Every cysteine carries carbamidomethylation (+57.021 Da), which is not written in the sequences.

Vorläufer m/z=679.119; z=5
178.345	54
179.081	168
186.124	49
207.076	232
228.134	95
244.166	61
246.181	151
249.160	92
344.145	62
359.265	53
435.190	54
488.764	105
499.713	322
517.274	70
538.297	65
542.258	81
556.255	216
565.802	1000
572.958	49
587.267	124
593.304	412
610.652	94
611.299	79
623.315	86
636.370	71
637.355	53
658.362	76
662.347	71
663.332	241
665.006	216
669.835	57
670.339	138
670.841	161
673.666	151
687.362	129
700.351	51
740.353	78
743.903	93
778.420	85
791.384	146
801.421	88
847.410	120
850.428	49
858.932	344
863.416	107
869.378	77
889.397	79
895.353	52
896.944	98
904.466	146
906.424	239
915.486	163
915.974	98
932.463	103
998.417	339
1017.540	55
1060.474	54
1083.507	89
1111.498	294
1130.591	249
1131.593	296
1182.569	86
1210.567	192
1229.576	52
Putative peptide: NSYAVPHNESSDQVAVDIDYHHNMLASHLK (0.60)
Interpreted peaks:
517.274 y9-NH3++
538.297 y5-NH3+
847.410 y14++
896.944 y15++
932.463 y16++

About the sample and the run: Sample species: Arabidopsis thaliana. Protein cleavage by trypsin. Spectra were recorded on Orbitrap Fusion Lumos using HCD fragmentation.